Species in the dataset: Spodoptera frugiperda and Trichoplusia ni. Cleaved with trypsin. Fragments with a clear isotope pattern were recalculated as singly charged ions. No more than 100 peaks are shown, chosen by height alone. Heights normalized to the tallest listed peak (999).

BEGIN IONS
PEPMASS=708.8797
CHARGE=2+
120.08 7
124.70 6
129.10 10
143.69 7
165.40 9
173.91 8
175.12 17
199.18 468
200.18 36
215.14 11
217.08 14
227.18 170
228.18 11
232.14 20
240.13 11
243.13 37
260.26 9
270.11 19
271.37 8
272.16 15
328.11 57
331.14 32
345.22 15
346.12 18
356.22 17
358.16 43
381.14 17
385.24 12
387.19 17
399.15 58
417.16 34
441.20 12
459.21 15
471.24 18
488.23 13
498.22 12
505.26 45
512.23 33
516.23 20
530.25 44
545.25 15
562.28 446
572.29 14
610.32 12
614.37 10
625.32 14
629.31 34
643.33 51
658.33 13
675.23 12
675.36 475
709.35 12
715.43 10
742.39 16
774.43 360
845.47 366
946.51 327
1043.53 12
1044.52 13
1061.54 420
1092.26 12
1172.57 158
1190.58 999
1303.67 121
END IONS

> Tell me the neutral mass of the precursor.
The m/z less the proton mass (1.00728), all multiplied by 2, is 1415.745 Da.

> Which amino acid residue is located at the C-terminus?
R = arginine.

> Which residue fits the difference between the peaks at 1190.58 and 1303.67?
Subtraction gives 113.09, which matches the residue mass of leucine or isoleucine (L/I) (113.08).

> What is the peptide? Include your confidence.
IIEDTAVLGC[Carbamidomethyl]LGR (prob. 99%)

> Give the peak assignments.
175.12 y1 +R
232.14 y2 +G
345.22 y3 +L
505.26 y4 +C[Carbamidomethyl]
562.28 y5 +G
675.36 y6 +L
774.43 y7 +V
845.47 y8 +A
946.51 y9 +T
1061.54 y10 +D
1190.58 y11 +E
1303.67 y12 +I
227.18 b2 +II
356.22 b3 +E
471.24 b4 +D
572.29 b5 +T
643.33 b6 +A
742.39 b7 +V
488.23 y4-NH3
545.25 y5-NH3
658.33 y6-NH3
1043.53 y10-H2O
1044.52 y10-NH3
1172.57 y11-H2O
625.32 b6-H2O
199.18 a2
215.14 internal IE-CO
217.08 internal DT
243.13 internal IE
328.11 internal EDT-H2O
331.14 internal LGC[Carbamidomethyl]
346.12 internal EDT
358.16 internal IED
385.24 internal TAVL
387.19 internal DTAV
417.16 internal EDTA
459.21 internal IEDT
200.18 a2 13C
228.18 b2 13C